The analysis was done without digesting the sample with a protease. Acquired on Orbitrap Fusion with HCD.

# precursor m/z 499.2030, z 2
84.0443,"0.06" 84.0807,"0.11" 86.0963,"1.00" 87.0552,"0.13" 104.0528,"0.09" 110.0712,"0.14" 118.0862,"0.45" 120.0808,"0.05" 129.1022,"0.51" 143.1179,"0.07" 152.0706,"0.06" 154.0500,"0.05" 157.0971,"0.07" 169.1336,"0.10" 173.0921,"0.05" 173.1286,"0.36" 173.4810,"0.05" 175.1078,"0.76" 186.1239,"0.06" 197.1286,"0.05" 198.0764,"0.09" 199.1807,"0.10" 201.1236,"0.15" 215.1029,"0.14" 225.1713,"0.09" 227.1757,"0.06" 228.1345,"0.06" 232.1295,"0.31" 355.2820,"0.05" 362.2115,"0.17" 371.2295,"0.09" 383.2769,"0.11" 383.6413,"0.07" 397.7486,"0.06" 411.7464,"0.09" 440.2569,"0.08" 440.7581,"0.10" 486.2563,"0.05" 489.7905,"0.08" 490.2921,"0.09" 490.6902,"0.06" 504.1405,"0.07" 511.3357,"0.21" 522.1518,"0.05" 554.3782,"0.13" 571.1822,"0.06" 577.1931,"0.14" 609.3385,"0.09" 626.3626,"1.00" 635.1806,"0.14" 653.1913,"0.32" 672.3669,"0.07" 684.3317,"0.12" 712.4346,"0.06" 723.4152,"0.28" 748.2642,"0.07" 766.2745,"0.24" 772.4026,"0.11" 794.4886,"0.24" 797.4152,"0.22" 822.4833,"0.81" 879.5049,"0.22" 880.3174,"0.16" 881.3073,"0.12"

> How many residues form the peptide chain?
Residues: 9.

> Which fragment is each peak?
118.09 = y1, 232.13 = y2, 522.15 = b5, 653.19 = b6, 766.27 = b7, 880.32 = b8, 215.10 = y2-NH3, 504.14 = b5-H2O, 635.18 = b6-H2O, 748.26 = b7-H2O, 490.69 = precursor-NH3^2, 86.10 = immonium L/I, 87.06 = immonium N, 104.05 = immonium M

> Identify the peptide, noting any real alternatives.
SM[+15.9949]DDGMINV
Posterior probability: 95%
Other contenders: none
Apparently also in the isolation window: RLLQDPVGV, 2+, precursor 498.80. Ions: 175.11 = y2, 371.23 = y4, 383.28 = b3, 486.26 = y5, 511.34 = b4, 626.36 = b5, 723.42 = b6, 822.48 = b7, 879.50 = b8